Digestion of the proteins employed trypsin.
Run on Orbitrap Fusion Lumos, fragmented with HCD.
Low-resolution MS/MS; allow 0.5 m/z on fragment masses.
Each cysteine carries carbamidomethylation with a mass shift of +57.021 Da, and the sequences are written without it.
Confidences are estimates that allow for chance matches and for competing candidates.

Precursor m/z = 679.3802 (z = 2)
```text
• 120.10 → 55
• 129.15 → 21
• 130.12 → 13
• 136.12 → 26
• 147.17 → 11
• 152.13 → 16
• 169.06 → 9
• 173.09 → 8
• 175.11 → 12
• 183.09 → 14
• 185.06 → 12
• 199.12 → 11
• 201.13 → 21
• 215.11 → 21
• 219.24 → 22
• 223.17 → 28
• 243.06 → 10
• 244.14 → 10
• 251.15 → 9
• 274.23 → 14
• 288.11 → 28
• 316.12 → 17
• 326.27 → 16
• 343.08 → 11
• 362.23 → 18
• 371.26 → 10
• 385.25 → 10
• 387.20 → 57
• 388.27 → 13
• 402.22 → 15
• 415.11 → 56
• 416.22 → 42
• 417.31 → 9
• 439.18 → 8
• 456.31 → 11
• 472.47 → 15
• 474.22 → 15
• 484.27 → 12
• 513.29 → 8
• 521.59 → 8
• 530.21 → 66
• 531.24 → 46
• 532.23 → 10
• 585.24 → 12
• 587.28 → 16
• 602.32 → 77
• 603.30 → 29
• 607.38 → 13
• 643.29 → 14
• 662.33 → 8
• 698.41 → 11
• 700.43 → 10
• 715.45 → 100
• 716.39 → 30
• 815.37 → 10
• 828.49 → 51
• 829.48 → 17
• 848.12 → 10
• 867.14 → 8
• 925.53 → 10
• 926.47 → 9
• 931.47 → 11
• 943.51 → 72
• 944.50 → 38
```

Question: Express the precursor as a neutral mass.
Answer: By the relation M = (m/z − 1.00728) × 2, M is 1356.746 Da.

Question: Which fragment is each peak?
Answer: y6 = 715.45 | y5 = 602.32 | y8 = 943.51 | b5 = 530.21 | a4 = 387.20 | b4 = 415.11 | Imm-F = 120.10 | y7 = 828.49 | y8 iso1 = 944.50 | y6 iso1 = 716.39 | y5 iso1 = 603.30 | a3 = 288.11 | b3 = 316.12 | y7 iso1 = 829.48 | y8++ = 472.47 | b6 = 643.29 | y6-NH3 = 698.41 | y1 = 147.17 | b2 = 169.06

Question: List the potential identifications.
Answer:
* [Gln->pyro-Glu]-QGFVDLLADRLK: 99%

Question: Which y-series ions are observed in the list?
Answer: y1, y5, y6, y7 and y8.

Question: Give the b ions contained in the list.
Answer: b2, b3, b4, b5 and b6.

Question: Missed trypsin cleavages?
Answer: Yes, 1; the enzyme did not cut after R10.

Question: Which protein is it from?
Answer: Pyrimidine-specific ribonucleoside hydrolase RihA (rihA, Q8XBL8), residues 297 to 308.